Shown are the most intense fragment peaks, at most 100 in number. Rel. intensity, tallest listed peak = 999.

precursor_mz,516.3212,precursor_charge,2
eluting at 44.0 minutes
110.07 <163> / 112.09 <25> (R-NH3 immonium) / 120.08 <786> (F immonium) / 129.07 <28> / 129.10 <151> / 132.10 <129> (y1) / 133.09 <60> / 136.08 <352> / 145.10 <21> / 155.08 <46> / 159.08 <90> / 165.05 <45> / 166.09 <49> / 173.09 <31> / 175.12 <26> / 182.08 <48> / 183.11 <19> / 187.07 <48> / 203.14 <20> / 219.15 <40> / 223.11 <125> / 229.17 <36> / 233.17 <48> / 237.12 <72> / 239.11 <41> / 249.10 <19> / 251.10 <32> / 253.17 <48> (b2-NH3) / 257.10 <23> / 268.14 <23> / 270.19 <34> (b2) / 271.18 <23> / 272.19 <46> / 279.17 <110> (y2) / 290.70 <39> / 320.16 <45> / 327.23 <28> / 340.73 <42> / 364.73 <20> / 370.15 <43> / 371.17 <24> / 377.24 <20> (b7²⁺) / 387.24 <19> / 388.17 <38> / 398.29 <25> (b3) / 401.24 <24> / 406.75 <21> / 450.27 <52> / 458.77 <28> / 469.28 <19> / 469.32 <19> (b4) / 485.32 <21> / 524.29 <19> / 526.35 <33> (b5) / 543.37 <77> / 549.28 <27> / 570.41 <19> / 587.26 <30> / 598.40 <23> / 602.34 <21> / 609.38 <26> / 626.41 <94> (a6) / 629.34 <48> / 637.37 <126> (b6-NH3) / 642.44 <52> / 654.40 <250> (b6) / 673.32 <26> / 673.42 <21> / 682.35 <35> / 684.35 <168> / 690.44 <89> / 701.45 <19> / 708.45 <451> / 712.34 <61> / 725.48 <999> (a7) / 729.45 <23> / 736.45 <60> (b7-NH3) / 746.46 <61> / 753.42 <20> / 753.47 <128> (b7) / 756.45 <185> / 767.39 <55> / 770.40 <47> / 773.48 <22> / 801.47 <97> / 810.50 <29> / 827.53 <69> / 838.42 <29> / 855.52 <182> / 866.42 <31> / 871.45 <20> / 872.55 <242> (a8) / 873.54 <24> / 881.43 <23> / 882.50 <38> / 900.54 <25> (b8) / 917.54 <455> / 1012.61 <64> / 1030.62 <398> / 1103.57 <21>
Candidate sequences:
1) LRKAGQVFL: firm
Modifications: none | Molecular formula: C48H82N14O11 | Precursor mass error: -0.9 ppm | Intensity explained: 37% | Cleavages seen: 7 of 8 | Organism: Homo sapiens

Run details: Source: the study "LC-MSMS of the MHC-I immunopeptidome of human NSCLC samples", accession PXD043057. The sample was taken from Homo sapiens. Sample details: material: lung tumor tissue; clinical group: non-small cell lung carcinoma; extract: MHC class I immunoprecipitation (W6/32), eluted peptides. The peptides were not produced by a protease digestion step. MS instrument: orbitrap.